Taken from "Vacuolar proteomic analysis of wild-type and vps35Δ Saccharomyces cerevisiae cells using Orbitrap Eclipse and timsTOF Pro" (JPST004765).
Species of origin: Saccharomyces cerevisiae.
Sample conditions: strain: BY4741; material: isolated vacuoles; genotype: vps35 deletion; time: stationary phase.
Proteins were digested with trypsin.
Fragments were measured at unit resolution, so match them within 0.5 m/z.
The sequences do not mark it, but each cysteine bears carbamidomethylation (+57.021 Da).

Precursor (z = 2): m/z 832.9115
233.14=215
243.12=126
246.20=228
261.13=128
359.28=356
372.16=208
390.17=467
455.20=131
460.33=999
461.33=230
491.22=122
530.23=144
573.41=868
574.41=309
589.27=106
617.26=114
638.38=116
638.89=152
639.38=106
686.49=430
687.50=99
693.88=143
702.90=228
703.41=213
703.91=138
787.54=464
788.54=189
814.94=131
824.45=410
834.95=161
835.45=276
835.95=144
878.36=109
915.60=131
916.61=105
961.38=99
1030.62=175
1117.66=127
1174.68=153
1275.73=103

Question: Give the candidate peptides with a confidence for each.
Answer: EMETGSDQTILTLAR [0.99]

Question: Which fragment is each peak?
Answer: 233.14 = a2, 243.12 = b2-18, 246.20 = y2, 261.13 = b2, 359.28 = y3, 372.16 = b3-18, 390.17 = b3, 460.33 = y4, 461.33 = y4 isotope, 491.22 = b4, 530.23 = b5-18, 573.41 = y5, 574.41 = y5 isotope, 617.26 = b6-18, 638.38 = y12(2+), 686.49 = y6, 687.50 = y6 isotope, 693.88 = y13-18(2+), 702.90 = y13(2+), 787.54 = y7, 788.54 = y7 isotope, 878.36 = b8, 915.60 = y8, 961.38 = b9-18, 1030.62 = y9, 1117.66 = y10, 1174.68 = y11, 1275.73 = y12

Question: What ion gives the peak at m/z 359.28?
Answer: You are looking at y3 at m/z 359.28, which corresponds to the last 3 residues (LAR), charge 1+.

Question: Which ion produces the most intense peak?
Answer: At m/z 460.33: y4, corresponding to the last 4 residues (TLAR), charge 1+.

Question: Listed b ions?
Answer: b2, b3, b4 and b8.